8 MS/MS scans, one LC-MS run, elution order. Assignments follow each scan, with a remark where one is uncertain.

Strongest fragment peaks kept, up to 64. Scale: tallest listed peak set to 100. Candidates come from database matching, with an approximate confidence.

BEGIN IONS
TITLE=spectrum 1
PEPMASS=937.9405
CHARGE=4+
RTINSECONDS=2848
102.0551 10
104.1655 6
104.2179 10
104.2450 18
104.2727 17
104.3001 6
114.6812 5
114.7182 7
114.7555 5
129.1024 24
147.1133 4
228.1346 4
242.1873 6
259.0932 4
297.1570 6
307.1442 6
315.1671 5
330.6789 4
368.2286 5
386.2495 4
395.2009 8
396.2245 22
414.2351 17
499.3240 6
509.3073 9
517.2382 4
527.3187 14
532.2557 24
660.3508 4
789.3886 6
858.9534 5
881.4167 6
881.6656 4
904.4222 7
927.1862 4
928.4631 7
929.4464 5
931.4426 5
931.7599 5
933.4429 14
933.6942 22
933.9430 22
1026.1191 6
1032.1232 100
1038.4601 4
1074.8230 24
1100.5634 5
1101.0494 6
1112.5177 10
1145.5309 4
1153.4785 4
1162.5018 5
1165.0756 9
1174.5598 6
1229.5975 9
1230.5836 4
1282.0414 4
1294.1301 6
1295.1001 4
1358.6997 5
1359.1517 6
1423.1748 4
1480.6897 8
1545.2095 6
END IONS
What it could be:
1. GGLSVIKPPT[Dehydrated]DEQQQRPQEEEEEEEDEKPQC[Carbamidomethyl]K (40%)
2. GGLSVIKPPTD[Dehydrated]EQQQRPQEEEEEEEDEKPQC[Carbamidomethyl]K (20%)
3. GGLSVIKPPTDE[Dehydrated]QQQRPQEEEEEEEDEKPQC[Carbamidomethyl]K (15%)
The doubt is over which residue is modified.
Identified fragments for the first candidate: 147.1133 y1+, 307.1442 y2+, 532.2557 y4+, 660.3508 y5+, 330.6789 y5++, 789.3886 y6+, 395.2009 y6++, 904.4222 y7+, 517.2382 y8++, 1162.5018 y9+, 1032.1232 y25+++, 1074.8230 y26+++, 1112.5177 y27+++, 1145.5309 y28+++, 1174.5598 y29+++, 228.1346 b3+, 315.1671 b4+, 414.2351 b5+, 527.3187 b6+, 858.9534 b16++, 1100.5634 b20++, 1165.0756 b21++, 1229.5975 b22++, 1294.1301 b23++, 1423.1748 b25++, 1480.6897 b26++, 1545.2095 b27++, 129.1024 y1-H2O+, 297.1570 b4-H2O+, 396.2245 b5-H2O+, 509.3073 b6-H2O+, 368.2286 b8-NH3++, 499.3240 a6+, 933.4429 parent-H2O++++, 933.6942 parent-NH3++++, 242.1873 int IK, 259.0932 int EE, 102.0551 imm E, 933.9430 parent-NH3++++ iso1

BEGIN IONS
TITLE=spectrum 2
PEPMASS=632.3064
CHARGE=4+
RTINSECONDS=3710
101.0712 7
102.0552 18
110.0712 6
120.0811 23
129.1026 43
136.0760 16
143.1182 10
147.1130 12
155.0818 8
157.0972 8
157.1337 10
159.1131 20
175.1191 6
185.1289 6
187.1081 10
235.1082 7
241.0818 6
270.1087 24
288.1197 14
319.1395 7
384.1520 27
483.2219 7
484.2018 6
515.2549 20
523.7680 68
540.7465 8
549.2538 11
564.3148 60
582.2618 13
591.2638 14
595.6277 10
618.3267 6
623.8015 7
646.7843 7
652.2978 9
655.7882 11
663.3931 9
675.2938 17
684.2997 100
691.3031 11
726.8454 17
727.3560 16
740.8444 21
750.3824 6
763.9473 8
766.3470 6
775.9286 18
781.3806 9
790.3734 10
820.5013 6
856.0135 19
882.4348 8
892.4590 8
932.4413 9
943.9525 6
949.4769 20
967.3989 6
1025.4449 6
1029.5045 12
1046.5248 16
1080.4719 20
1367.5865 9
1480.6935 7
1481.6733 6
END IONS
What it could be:
1. SVEM[Oxidation]HH[Oxidation]EALTEALPGDNVGFNVK (20%)
2. SVEM[Oxidation]H[Oxidation]HEALTEALPGDNVGFNVK (20%)
The doubt is over which residue is modified.
Identified fragments for the first candidate: 147.1130 y1+, 564.3148 y5+, 663.3931 y6+, 892.4590 y8+, 949.4769 y9+, 1046.5248 y10+, 523.7680 y10++, 187.1081 b2+, 1367.5865 b12+, 684.2997 b12++, 1480.6935 b13+, 740.8444 b13++, 129.1026 y1-H2O+, 932.4413 y9-NH3+, 1029.5045 y10-NH3+, 515.2549 y10-NH3++, 675.2938 b12-H2O++, 159.1131 a2+, 155.0818 int PG, 157.0972 int VG, 157.1337 int AL-CO, 185.1289 int AL, 270.1087 int PGD, 319.1395 int GFN, 384.1520 int PGDN, 483.2219 int PGDNV, 102.0552 imm E, 110.0712 imm H, 120.0811 imm F

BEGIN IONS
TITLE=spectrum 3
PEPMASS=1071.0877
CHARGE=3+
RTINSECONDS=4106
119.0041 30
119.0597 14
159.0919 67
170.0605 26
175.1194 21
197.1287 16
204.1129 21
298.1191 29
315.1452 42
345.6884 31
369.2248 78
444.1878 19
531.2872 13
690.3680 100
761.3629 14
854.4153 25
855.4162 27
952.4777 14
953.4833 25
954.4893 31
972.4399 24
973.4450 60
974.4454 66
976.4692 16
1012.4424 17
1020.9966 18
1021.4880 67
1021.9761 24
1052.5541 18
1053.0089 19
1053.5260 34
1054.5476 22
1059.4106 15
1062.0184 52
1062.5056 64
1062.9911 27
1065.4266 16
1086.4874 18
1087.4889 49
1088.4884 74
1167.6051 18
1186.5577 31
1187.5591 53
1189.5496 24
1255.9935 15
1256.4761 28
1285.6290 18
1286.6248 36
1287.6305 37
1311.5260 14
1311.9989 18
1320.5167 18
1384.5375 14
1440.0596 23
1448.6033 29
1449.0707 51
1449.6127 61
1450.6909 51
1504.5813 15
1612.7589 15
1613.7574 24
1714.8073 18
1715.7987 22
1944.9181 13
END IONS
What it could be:
1. WQEQQDEDEDEDEDDEDEQ[Deamidated]IPSHPPR (55%)
2. WQEQQ[Deamidated]DEDEDEDEDDEDEQIPSHPPR (15%)
The doubt is over which residue is modified.
Identified fragments for the first candidate: 175.1194 y1+, 369.2248 y3+, 690.3680 y6+, 345.6884 y6++, 1256.4761 y21++, 1320.5167 y22++, 1384.5375 y23++, 1449.0707 y24++, 315.1452 b2+, 444.1878 b3+, 1059.4106 b8+, 1311.9989 y22-NH3++, 1440.0596 y24-H2O++, 1504.5813 y25-NH3++, 298.1191 b2-NH3+, 159.0919 imm W

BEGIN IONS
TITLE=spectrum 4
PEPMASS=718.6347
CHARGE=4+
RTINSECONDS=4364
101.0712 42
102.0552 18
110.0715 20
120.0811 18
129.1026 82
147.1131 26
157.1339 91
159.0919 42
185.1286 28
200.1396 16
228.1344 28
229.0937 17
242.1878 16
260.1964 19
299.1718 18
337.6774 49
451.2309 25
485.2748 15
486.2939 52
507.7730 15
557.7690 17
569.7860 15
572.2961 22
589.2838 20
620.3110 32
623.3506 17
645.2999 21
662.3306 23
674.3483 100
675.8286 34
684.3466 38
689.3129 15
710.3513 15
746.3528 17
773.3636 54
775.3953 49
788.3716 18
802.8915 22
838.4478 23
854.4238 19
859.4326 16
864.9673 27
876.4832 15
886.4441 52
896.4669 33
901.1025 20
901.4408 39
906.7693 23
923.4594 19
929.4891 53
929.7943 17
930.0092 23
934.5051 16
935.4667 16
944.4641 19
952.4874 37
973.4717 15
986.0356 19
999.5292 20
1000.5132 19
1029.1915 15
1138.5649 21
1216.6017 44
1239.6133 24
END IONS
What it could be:
1. ALN[Deamidated]DHHVLLEGTLLKPNMVTPGSQSAK (75%)
Identified fragments: 147.1131 y1+, 674.3483 y7+, 337.6774 y7++, 775.3953 y8+, 1216.6017 y12+, 864.9673 y17++, 929.4891 y18++, 986.0356 y19++, 896.4669 y25+++, 185.1286 b2+, 788.3716 b7+, 451.2309 b8++, 507.7730 b9++, 572.2961 b10++, 999.5292 b18++, 129.1026 y1-H2O+, 200.1396 y2-H2O+, 157.1339 a2+, 101.0712 imm Q, 102.0552 imm E, 110.0715 imm H

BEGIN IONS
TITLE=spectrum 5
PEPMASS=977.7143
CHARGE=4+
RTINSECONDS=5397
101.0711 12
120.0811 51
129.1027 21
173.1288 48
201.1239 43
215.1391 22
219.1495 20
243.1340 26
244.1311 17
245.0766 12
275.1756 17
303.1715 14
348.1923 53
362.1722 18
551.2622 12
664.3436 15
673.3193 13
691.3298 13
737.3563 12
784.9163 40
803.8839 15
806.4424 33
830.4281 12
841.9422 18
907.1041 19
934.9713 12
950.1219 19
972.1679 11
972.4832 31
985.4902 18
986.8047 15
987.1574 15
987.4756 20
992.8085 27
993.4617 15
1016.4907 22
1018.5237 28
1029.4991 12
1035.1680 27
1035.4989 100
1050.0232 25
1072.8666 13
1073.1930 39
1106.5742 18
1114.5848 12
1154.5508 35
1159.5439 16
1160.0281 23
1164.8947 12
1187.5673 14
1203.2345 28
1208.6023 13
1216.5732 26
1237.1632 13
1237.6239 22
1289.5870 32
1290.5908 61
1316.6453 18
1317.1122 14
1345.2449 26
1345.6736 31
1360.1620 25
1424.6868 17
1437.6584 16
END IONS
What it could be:
1. SIFVDELGAQESSLLN[Deamidated]C[Carbamidomethyl]TPKEDFGGGHPDPNLTYAK (60%)
Identified fragments: 806.4424 y7+, 1018.5237 y9+, 737.3563 y14++, 1160.0281 y21++, 1216.5732 y22++, 1316.6453 y24++, 1360.1620 y25++, 907.1041 y25+++, 1424.6868 y26++, 950.1219 y26+++, 992.8085 y27+++, 1016.4907 y28+++, 1035.4989 y29+++, 1073.1930 y30+++, 1154.5508 y32+++, 1187.5673 y33+++, 201.1239 b2+, 348.1923 b3+, 691.3298 b6+, 129.1027 y1-H2O+, 673.3193 b6-H2O+, 173.1288 a2+, 362.1722 int FVD, 101.0711 imm Q, 120.0811 imm F

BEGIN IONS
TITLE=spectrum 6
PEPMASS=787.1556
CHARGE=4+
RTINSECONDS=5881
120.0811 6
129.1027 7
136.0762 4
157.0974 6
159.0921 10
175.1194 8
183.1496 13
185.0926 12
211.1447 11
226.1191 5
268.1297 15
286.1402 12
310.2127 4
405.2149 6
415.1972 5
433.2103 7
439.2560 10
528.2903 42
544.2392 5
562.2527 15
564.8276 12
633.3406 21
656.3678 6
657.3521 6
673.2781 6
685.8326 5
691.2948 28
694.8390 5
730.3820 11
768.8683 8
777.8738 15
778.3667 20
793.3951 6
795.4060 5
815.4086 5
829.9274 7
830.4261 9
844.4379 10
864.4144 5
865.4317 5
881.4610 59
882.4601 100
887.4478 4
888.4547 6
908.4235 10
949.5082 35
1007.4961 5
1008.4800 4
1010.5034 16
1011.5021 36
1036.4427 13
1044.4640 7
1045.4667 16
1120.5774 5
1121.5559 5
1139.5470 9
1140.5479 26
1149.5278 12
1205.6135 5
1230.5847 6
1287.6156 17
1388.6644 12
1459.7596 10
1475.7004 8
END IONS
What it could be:
1. YAVIC[Carbamidomethyl]QEN[Deamidated]GLVPIVEPEILVDGSHDIHK (80%)
2. YAVIC[Carbamidomethyl]Q[Deamidated]ENGLVPIVEPEILVDGSHDIHK (5%)
The doubt is over which residue is modified.
Identified fragments for the first candidate: 793.3951 y7+, 908.4235 y8+, 1007.4961 y9+, 1120.5774 y10+, 1459.7596 y13+, 730.3820 y13++, 844.4379 y15++, 949.5082 y17++, 633.3406 y17+++, 1036.4427 b9+, 1149.5278 b10+, 129.1027 y1-H2O+, 1230.5847 b11-H2O+, 136.0762 imm Y

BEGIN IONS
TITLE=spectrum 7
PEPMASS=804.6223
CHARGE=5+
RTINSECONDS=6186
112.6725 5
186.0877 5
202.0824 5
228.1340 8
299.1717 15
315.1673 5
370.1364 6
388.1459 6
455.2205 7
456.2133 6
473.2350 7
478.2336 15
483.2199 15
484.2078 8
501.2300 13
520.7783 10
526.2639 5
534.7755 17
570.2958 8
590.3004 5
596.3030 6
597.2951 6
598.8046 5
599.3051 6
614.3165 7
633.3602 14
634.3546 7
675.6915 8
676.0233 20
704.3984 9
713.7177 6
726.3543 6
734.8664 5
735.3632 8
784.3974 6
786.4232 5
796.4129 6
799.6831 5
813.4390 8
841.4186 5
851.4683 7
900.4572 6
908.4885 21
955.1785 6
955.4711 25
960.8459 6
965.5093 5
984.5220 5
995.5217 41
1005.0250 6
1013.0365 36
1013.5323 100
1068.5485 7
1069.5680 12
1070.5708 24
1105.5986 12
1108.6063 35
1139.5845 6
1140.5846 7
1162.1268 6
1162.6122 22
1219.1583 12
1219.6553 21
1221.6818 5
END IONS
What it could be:
1. TNDRPSIGNLAGANSLLNALPEEVIQHTFN[Deamidated]LKSQQAR selected as M+1 (50%)
2. TNDRPSIGNLAGAN[Deamidated]SLLNALPEEVIQHTFNLKSQ[Deamidated]QAR (10%)
3. TNDRPSIGNLAGAN[Deamidated]SLLNALPEEVIQHTFNLKSQQ[Deamidated]AR (10%)
Identified fragments for the first candidate: 786.4232 y13++, 900.4572 y15++, 1013.5323 y17++, 676.0233 y17+++, 713.7177 y18+++, 1105.5986 y19++, 1162.6122 y20++, 1219.1583 y21++, 784.3974 b7+, 841.4186 b8+, 955.4711 b9+, 478.2336 b9++, 1068.5485 b10+, 534.7755 b10++, 1139.5845 b11+, 570.2958 b11++, 598.8046 b12++, 734.8664 b15++, 1005.0250 y17-NH3++, 526.2639 b10-NH3++, 590.3004 b12-NH3++, 726.3543 b15-NH3++, 186.0877 int AN, 202.0824 int NS, 228.1340 int NL, 299.1717 int NLA, 315.1673 int NSL, 599.3051 b12++ iso1, 735.3632 b15++ iso1, 1140.5846 b11+ iso1, 1219.6553 y21++ iso1

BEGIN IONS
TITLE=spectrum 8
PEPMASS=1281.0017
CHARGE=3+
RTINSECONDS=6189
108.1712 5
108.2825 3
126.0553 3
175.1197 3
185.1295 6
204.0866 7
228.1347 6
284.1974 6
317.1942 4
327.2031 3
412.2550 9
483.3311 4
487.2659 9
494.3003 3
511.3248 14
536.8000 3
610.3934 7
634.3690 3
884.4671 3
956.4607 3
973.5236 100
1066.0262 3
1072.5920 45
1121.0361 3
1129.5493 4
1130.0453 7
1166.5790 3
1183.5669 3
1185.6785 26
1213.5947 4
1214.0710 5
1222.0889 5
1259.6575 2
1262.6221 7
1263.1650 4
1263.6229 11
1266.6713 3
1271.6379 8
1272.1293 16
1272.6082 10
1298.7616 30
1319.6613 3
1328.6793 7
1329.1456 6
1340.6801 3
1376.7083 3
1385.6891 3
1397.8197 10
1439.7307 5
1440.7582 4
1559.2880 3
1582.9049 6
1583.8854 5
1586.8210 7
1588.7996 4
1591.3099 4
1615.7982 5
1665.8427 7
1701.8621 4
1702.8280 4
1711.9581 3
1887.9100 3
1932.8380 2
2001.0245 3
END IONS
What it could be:
1. ALVQVVNC[Carbamidomethyl]NGERVFDGELQEGQVLIVPQNFAVAAR selected as M+1 (85%)
2. ALVQVVNC[Carbamidomethyl]NGERVFDGELQ[Deamidated]EGQVLIVPQNFAVAAR (15%)
The 1 Da shift has two readings: isotope or deamidation.
Identified fragments for the first candidate: 175.1197 y1+, 317.1942 y3+, 634.3690 y6+, 973.5236 y9+, 487.2659 y9++, 1072.5920 y10+, 536.8000 y10++, 1185.6785 y11+, 1298.7616 y12+, 1397.8197 y13+, 1582.9049 y15+, 1711.9581 y16+, 1615.7982 y29++, 185.1295 b2+, 284.1974 b3+, 412.2550 b4+, 511.3248 b5+, 610.3934 b6+, 884.4671 b8+, 1340.6801 b12+, 1586.8210 b14+, 1887.9100 b17+, 1129.5493 b20++, 1222.0889 b22++, 494.3003 b5-NH3+, 1121.0361 b20-NH3++, 1262.6221 b23-H2O++, 1319.6613 b24-NH3++, 483.3311 a5+, 228.1347 int VQ, 327.2031 int VQV, 1130.0453 b20++ iso1

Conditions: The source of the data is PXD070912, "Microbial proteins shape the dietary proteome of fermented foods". Conditions of this sample: material: tempeh; extract: SDS lysate, S-Trap tryptic peptides. Protein digestion was performed with trypsin. Fragmentation by HCD; spectra measured on Orbitrap Exploris 480.